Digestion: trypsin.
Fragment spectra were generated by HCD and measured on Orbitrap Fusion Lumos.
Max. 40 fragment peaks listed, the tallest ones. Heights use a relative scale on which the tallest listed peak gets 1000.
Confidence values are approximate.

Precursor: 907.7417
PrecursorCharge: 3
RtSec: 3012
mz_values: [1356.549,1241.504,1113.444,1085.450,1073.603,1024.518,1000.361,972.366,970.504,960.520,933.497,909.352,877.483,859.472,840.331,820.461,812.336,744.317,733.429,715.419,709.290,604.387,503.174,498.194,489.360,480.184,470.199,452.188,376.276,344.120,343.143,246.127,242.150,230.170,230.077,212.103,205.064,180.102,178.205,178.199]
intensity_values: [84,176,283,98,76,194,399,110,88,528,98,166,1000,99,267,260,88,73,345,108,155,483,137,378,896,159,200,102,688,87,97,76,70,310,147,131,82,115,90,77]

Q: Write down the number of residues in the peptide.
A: Residues: 22.

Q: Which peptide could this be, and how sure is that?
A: DGTSHPNMC[Carbamidomethyl]LQNDNLM[Oxidation]GSEDLK[TMT6plex]
Reliability: 99%
Other candidates: -

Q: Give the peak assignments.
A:
205.06  int. M[Oxidation]G
212.10  int. PN
230.08  int. ND
230.17  cleaved tag
242.15  int. LQ
343.14  int. PNM
344.12  int. NDN
376.28  y1
470.20  a5
480.18  b5-18
489.36  y2
498.19  b5
503.17  int. PNMC[Carbamidomethyl]
604.39  y3
709.29  b7
715.42  y4-18
733.43  y4
744.32  int. PNMC[Carbamidomethyl]LQ
812.34  a8
820.46  y5
840.33  b8
859.47  y6-18
877.48  y6
960.52  y7-64
972.37  a9
1000.36  b9
1024.52  y7
1073.60  y8-64
1085.45  a10
1113.44  b10
1241.50  b11

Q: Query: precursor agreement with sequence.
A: Theoretical m/z = 907.7420, thus error = -0.4 ppm.

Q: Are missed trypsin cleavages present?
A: Missed cleavages: none.